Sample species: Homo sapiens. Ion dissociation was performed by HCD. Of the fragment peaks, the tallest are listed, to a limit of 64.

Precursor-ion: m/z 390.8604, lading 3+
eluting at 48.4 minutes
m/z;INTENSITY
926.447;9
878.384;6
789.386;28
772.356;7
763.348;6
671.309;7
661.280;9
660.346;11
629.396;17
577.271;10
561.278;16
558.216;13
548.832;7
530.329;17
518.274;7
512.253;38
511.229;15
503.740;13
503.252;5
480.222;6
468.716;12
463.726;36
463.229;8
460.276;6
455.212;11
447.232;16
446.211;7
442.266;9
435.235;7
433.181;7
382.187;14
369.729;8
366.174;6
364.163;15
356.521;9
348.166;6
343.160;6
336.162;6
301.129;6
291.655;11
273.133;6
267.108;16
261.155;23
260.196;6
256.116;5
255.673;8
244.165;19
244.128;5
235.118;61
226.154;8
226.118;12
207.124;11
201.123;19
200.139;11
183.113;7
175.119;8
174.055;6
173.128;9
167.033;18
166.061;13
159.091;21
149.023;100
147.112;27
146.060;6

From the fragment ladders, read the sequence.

Precursor at m/z 390.8604 and 3+, hence neutral mass 1169.559 Da.

y ladder, starting at 19.018 for water plus a proton, read from the C-terminus:
y1 147.112: +128.094 = K
y2 261.155: +114.043 = N
y3 447.232: +186.077 = W
y4 561.278: +114.046 = N
y5 660.346: +99.068 = V
y6 789.386: +129.040 = E
y7 926.447: +137.061 = H
MH+ minus the last y ion: 244.12 = maybe F + P, or L/I + M; order not shown

We read the b series from the N-terminus, starting from a proton (1.007):
b(n) 382.187: +381.180 = a gap of unknown composition
b(n) 511.229: +129.042 = E

Together the steps give [244.12]HEVNWNK, with each open stretch written as its mass.

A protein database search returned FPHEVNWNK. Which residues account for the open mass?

FP weighs 244.121, for the gap of 244.12.
The peptide's calculated mass is 1169.562 Da.

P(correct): 0.99
Fragment annotation: y1+ +K 147.112; y2+ +N 261.155; y3+ +W 447.232; y4+ +N 561.278; y5+ +V 660.346; y6+ +E 789.386; y7+ +H 926.447; y7++ 463.726; y8++ +P 512.253; b3+ +FPH 382.187; b4+ +E 511.229; b4++ 256.116; y2-NH3+ 244.128; y6-NH3+ 772.356; y7-NH3++ 455.212; y8-H2O++ 503.252; y8-NH3++ 503.740; EVN internal 343.160; HEV-H2O internal 348.166; PHE internal 364.163; HEV internal 366.174; PHEV internal 463.229; HEVN internal 480.222; PHEVN internal 577.271; PHEVNW internal 763.348; W immonium 159.091